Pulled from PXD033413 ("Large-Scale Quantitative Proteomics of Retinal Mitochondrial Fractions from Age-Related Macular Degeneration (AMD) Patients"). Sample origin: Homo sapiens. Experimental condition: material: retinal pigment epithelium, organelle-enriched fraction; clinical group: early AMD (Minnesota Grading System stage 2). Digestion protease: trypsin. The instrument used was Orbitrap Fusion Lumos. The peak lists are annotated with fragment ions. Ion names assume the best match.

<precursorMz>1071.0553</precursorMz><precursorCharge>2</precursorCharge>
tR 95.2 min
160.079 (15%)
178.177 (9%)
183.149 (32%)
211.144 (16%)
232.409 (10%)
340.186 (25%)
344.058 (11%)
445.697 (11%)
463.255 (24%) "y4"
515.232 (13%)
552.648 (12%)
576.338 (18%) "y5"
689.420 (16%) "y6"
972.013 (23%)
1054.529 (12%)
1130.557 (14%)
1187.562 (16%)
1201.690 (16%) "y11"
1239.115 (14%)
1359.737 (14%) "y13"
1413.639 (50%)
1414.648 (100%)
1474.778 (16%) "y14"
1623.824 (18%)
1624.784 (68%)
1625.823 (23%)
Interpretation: AQPLEQDSAVDNALLLTQSK
Confidence: highly likely
Lower-ranked matches: nothing close
Mods: none; Theoretical neutral mass: 2140.1012 Da; Matched intensity: 17%; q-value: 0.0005; Protein's organism: Homo sapiens; Precursor neutral mass: 2140.096 Da